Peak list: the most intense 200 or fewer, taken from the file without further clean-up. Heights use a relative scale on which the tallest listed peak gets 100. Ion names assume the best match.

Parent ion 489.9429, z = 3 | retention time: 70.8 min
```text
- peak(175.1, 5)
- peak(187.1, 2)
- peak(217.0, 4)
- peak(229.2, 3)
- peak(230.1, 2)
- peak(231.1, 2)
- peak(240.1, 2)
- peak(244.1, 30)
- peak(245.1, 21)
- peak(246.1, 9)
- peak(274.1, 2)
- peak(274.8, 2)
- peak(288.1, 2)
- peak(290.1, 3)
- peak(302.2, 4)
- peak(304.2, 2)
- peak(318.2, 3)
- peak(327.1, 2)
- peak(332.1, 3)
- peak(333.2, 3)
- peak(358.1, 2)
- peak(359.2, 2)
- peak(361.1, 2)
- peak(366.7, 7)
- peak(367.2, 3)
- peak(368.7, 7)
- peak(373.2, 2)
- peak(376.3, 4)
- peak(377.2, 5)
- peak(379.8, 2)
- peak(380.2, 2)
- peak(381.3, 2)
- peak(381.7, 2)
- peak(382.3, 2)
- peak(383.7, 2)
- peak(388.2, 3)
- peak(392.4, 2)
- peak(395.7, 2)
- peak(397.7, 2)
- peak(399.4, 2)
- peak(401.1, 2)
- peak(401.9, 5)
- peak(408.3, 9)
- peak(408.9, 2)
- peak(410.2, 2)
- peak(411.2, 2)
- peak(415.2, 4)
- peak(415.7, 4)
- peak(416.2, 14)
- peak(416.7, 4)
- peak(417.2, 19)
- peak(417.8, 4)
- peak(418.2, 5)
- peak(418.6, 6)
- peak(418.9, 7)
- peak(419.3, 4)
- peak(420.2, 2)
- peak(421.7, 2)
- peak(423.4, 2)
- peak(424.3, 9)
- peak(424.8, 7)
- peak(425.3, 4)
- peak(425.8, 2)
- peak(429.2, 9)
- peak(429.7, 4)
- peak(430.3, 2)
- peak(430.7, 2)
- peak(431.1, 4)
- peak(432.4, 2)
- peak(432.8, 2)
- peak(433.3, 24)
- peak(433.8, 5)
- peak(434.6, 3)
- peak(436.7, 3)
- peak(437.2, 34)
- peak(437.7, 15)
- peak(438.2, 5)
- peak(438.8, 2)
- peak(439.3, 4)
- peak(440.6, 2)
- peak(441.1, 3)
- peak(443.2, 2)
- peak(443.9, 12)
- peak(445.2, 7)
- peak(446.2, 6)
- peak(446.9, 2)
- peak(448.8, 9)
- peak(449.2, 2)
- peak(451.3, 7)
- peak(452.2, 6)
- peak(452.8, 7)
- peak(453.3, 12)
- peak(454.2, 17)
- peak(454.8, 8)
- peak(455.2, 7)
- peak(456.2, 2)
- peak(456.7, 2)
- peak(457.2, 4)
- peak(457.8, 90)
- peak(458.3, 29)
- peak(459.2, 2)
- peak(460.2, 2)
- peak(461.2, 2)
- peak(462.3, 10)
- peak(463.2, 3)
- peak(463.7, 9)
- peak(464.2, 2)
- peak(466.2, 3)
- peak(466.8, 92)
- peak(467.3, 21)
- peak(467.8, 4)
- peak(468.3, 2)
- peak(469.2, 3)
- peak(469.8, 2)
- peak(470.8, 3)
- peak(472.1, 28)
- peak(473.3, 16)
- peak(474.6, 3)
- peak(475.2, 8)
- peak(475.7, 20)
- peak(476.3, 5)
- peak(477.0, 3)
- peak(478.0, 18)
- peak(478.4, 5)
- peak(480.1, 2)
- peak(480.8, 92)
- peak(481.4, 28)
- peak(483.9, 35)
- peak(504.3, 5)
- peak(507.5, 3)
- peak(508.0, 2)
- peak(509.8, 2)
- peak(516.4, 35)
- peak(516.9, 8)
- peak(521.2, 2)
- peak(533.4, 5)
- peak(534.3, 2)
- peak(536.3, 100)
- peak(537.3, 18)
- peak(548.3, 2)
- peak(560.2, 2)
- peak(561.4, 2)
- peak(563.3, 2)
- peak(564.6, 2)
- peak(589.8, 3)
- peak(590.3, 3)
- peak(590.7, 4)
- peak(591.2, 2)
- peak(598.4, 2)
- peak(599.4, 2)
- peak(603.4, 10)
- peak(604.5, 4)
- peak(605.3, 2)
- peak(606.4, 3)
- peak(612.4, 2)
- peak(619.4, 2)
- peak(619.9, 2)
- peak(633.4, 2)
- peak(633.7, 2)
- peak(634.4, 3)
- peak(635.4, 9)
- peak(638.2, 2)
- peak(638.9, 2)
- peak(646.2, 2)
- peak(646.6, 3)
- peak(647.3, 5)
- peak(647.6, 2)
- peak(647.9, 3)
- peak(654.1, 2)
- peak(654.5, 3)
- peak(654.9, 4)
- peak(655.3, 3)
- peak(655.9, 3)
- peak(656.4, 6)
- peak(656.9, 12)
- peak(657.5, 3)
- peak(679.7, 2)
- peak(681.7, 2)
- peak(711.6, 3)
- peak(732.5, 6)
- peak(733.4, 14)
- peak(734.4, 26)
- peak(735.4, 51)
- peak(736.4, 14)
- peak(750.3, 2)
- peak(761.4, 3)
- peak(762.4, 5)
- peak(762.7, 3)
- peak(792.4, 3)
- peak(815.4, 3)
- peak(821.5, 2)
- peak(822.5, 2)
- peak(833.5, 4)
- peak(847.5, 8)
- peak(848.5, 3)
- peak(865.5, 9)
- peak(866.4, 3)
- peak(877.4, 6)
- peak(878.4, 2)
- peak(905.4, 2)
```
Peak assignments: 536.3 = y4, 466.8 = b7(2+), 457.8 = b7-H2O(2+), 483.9 = prec-H2O(3+), 516.4 = b8(2+), 437.2 = y3, 433.3 = y7(2+), 417.2 = b6(2+), 537.3 = y4 13C, 603.4 = b4, 635.4 = y5, 408.3 = b6-H2O(2+), 865.5 = y7, 429.2 = b2-H2O, 732.5 = b5, 504.3 = b3, 175.1 = y1, 604.5 = b4 13C, 376.3 = b1, 833.5 = b6, 866.4 = y7 13C, 290.1 = y2
Sequences that fit:
1. [TMTpro]-AAGVETVVFDR, probability 99%
Modified residues: a TMTpro tag on the N-terminus
Chemical formula: C59[13C]7H107N15[15N]2O20
Mass error: +1.0 ppm
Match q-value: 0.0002
From protein: Large ribosomal subunit protein uL18 (rplR, A0A291QDP9)
Position in protein: 94-104
Precursor neutral mass: 1466.807 Da
Order not shown by the fragments: A2-G3

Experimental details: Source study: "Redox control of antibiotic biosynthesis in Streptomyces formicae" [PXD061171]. Species: Streptomyces formicae. Conditions of this sample: material: whole-cell biomass; medium: SFM agar; time: 5 days growth. Protein digestion was performed with trypsin. The instrument was Orbitrap Eclipse, and the fragmentation method was CID. Fragment tolerance: 0.5 m/z.